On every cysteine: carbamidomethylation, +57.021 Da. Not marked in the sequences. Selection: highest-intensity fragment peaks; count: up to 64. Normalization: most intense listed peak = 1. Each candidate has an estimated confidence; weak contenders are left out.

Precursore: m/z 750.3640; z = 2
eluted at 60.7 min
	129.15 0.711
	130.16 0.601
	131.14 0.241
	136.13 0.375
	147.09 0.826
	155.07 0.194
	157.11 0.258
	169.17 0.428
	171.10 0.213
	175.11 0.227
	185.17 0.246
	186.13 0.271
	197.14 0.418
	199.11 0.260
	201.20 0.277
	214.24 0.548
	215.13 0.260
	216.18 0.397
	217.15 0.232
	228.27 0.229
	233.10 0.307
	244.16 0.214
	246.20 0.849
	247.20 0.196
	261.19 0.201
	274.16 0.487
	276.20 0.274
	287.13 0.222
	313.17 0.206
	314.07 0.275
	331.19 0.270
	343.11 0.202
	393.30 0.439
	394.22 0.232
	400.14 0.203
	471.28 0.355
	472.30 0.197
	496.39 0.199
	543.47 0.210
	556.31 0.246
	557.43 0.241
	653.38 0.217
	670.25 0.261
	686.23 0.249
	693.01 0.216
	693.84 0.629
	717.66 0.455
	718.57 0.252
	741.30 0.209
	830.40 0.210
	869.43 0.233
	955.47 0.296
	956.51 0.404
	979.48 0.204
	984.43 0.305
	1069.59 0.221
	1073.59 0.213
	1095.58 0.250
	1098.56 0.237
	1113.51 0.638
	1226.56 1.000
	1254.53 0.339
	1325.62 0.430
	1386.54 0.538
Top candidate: ICLEDNVLMSGVK with a sodium ion in place of a proton (+21.982 Da); the site is not settled 0.90
Precursor neutral mass: 1498.713 Da
Assignments: 129.15: y1-18, 147.09: y1, 246.20: y2, 274.16: b2, 653.38: b5, 693.84: y12(2+), 741.30: p-18(2+), 830.40: y8-17, 979.48: b8, 984.43: y9, 1095.58: y10-18, 1113.51: y10, 1226.56: y11, 1254.53: b11, 1386.54: y12

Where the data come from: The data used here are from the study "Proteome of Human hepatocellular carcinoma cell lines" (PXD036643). This one is from Homo sapiens. The sample was digested using trypsin. Acquisition: HCD on Q Exactive HF. Fragment tolerance: 0.5 m/z.